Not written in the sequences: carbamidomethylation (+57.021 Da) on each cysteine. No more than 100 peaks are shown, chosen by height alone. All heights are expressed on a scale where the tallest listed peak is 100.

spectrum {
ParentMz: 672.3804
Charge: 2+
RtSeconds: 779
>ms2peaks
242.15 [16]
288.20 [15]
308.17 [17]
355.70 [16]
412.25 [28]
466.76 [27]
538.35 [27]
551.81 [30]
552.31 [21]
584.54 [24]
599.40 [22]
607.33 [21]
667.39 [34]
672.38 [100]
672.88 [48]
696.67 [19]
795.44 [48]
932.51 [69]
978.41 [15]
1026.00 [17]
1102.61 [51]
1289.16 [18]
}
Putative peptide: IQK[Acetyl]HQEHILR, 99%
Modifications: acetylation on K3
Calculated mass: 1342.7470 Da
Error: -0.5 ppm
Backbone bonds with an ion: 6 of 9
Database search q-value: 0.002
Precursor neutral mass: 1342.746 Da
Order not fixed by the main ion series: I1-Q2, H7-I8, L9-R10
Matched peaks:
  242.15 b2+
  288.20 y2+
  308.17 int K[Acetyl]H
  412.25 b3+
  466.76 y7++
  538.35 y4+
  551.81 y8++
  552.31 y8++ isotope
  607.33 y9-NH3++
  667.39 y5+
  672.38 precursor++
  672.88 precursor++ isotope
  795.44 y6+
  932.51 y7+
  1102.61 y8+

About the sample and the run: The sample is from Homo sapiens. The sample: strain: HepG2; material: cells; health: hepatoblastoma; genotype: wild type; extract: lysine acetylation peptide enrichment (pan anti-Kac). Protein cleavage by trypsin. Acquired on Q Exactive HF with HCD.